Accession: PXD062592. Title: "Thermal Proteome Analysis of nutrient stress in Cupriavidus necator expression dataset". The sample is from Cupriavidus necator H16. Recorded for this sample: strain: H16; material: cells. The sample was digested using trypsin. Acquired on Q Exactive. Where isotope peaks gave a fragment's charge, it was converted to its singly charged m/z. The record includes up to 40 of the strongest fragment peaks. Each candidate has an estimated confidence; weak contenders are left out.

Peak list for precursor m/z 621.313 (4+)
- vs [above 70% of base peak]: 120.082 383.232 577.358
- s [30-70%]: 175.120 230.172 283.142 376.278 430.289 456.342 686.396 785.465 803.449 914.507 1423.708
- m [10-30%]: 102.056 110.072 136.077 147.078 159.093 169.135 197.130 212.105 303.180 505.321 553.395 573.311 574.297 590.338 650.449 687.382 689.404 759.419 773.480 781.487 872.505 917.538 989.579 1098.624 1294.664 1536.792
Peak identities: [(175.120, "y_1"), (303.180, "y_2"), (430.289, "b_2"), (577.358, "b_3"), (773.480, "b_5"), (102.056, "immonium E"), (120.082, "immonium F"), (230.172, "cleaved tag")]
Candidate: [+229.1629]-SLFPVIDAAGDEPSADLLTQR with a potassium ion in place of a proton (+37.956 Da) (unlocalised), probability 20%; [+229.1629]-SIFPVIDAAGDEPSADLLTQR + a potassium ion in place of a proton (+37.956 Da) (site open), probability 20%; another sequence or form, probability 60%
Mass alone cannot separate the I and L versions.
Observed mass: 2481.223 Da